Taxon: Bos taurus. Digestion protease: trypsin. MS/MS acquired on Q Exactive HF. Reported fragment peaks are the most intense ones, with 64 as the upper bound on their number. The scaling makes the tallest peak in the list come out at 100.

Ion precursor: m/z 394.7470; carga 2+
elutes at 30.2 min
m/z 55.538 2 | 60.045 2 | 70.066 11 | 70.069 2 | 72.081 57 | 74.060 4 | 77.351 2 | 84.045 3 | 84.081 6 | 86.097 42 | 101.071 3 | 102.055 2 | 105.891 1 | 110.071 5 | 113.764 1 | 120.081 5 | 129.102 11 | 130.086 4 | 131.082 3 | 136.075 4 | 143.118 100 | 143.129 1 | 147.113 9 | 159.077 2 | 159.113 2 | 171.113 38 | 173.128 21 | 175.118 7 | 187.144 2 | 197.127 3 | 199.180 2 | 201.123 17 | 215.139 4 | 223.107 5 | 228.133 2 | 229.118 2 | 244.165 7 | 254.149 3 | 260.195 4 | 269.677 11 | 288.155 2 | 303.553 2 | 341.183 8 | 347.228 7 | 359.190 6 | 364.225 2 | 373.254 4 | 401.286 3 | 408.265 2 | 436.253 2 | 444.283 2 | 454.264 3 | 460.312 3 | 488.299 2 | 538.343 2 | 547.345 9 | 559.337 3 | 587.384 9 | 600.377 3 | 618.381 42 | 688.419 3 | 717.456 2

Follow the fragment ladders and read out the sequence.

The precursor has m/z 394.7470 and charge 2+, which gives a neutral mass of 787.479 Da.

The y-ion series, read from the C-terminus, with a start of 19.018 (water plus a proton):
y1 147.113: +128.095 = K
y2 260.195: +113.082 = L/I
y3 347.228: +87.033 = S
y4 460.312: +113.084 = L/I
y5 547.345: +87.033 = S
y6 618.381: +71.036 = A
y7 717.456: +99.075 = V
Last y ion to MH+: 71.03 = A

The matched sequence, AVASLSIK, has a theoretical mass of 787.480 Da. Note that the steps do not separate L from I.

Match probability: 0.99
What each peak is: 60.05: Imm-S; 72.08: Imm-V; 84.08: Imm-K-NH3; 86.10: Imm-L/I; 129.10: y(1)-H2O; 130.09: y(1)-NH3; 131.08: int AS-CO; 143.12: a(2); 147.11: y(1); 159.08: int AS; 171.11: b(2); 173.13: int SL-CO; 201.12: int SL; 260.20: y(2); 288.16: int SLS; 347.23: y(3); 359.19: int ASLS; 460.31: y(4); 547.35: y(5); 600.38: y(6)-H2O; 618.38: y(6); 717.46: y(7)